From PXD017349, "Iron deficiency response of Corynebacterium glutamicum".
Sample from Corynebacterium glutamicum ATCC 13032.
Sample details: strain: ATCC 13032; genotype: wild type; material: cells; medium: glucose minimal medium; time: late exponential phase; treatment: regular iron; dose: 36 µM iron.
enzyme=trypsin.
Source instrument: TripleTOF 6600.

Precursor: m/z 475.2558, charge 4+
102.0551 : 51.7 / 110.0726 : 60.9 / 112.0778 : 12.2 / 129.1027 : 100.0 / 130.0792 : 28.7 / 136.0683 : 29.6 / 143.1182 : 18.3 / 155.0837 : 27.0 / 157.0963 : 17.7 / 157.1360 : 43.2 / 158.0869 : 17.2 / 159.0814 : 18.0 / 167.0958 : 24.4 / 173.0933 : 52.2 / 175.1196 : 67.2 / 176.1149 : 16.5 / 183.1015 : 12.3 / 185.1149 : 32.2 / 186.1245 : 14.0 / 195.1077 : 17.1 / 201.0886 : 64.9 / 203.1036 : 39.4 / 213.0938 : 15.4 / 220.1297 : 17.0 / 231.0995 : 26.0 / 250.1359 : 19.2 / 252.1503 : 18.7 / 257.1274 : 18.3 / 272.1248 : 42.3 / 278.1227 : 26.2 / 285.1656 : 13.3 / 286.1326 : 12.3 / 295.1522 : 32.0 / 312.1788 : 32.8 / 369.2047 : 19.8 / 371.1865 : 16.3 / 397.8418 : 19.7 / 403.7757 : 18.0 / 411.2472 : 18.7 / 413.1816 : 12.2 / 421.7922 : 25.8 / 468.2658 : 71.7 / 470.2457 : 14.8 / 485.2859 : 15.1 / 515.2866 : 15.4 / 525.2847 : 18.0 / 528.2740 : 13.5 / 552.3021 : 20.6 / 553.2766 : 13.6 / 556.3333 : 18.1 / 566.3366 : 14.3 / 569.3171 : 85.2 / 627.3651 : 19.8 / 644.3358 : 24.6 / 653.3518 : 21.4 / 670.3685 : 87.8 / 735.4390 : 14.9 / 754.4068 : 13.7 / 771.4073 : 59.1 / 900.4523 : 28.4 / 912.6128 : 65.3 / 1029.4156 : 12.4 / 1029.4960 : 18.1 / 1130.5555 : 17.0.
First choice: IAEAVKGVTEETTTGVHR (high)
Formula: C80H136N24O29; Error: +1.9 ppm; Matched intensity: 39%; Cleavages seen: 10 of 17; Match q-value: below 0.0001; Protein's organism: Corynebacterium glutamicum; Observed mass: 1896.994 Da
Annotation:
- 670.3685: y6
- 569.3171: y5
- 468.2658: y4
- 175.1196: y1
- 110.0726: H immonium
- 771.4073: y7
- 102.0551: E immonium
- 157.1360: a2
- 272.1248: internal AEA
- 312.1788: y2
- 295.1522: y2-NH3
- 900.4523: y8
- 411.2472: y3
- 1029.4960: y9
- 1130.5555: y10
- 285.1656: y5++